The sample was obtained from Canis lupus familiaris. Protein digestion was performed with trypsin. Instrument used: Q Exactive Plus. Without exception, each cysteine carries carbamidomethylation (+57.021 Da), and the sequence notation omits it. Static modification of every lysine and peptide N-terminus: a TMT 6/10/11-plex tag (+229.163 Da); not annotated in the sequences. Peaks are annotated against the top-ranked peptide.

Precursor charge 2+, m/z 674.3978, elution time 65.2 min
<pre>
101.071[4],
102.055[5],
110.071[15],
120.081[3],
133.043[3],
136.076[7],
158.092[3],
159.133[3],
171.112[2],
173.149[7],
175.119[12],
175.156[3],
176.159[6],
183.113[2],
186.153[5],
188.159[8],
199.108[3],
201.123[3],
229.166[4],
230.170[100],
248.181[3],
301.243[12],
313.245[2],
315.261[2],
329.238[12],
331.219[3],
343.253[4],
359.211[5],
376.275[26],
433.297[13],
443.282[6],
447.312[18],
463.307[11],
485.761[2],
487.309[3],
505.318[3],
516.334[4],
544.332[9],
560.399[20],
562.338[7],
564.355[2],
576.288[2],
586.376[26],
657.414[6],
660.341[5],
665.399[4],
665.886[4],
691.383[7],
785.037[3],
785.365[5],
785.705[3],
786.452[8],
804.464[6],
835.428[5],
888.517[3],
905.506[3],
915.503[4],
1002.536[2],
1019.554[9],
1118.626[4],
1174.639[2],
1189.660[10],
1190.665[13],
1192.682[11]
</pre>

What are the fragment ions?
| m/z | ion |
|---|---|
| 376.28 | y1 |
| 433.30 | y2 |
| 562.34 | y3 |
| 691.38 | y4 |
| 804.46 | y5 |
| 905.51 | y6 |
| 1019.55 | y7 |
| 329.24 | b1 |
| 443.28 | b2 |
| 544.33 | b3 |
| 657.41 | b4 |
| 786.45 | b5 |
| 915.50 | b6 |
| 1002.54 | y7-17 |
| 301.24 | a1 |
| 516.33 | a3 |
| 665.40 | p-18^2 |
| 665.89 | p-17^2 |
| 102.06 | imm E |
| 230.17 | cleaved tag |

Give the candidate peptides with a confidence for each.
VNTLEEGK (secure)

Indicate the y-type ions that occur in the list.
y1, y2, y3, y4, y5, y6 and y7.